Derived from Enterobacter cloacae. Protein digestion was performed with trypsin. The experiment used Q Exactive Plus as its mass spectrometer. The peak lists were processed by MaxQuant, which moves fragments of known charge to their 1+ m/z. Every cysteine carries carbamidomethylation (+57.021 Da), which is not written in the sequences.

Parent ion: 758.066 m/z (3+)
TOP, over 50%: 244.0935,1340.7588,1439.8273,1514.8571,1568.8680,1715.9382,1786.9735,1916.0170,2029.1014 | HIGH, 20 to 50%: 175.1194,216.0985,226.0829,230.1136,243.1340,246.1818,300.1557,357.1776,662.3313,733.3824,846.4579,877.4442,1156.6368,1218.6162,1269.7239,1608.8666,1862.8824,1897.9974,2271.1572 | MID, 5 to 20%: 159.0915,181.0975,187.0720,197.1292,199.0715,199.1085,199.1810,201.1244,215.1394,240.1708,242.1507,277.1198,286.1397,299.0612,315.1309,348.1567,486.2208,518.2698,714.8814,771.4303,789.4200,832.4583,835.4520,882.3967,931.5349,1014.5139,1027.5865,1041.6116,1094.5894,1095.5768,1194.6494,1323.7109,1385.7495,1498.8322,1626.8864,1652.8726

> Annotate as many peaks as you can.
* 246.1818 = y2
* 1041.6116 = y9
* 1156.6368 = y10
* 1269.7239 = y11
* 1340.7588 = y12
* 1439.8273 = y13
* 1568.8680 = y14
* 1715.9382 = y15
* 1786.9735 = y16
* 1916.0170 = y17
* 2029.1014 = y18
* 244.0935 = b2
* 357.1776 = b3
* 486.2208 = b4
* 226.0829 = b2-18
* 216.0985 = a2
* 181.0975 = internal PT-18
* 199.1085 = internal PT
* 201.1244 = internal TV
* 215.1394 = internal EL-28
* 243.1340 = internal EL
* 277.1198 = internal FE
* 300.1557 = internal EVA
* 348.1567 = internal EAF

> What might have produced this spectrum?
NELEAFEVALDNVRPTVEVK (99%)

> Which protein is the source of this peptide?
Small ribosomal subunit protein uS7 (rpsG, A0A0M3EY70), residues 57 to 76.

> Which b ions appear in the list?
b2, b3 and b4.

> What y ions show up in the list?
y2, y9, y10, y11, y12, y13, y14, y15, y16, y17 and y18.

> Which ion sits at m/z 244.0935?
The peak at m/z 244.0935 is assigned to b2, which represents the first 2 residues (NE), charge 1+.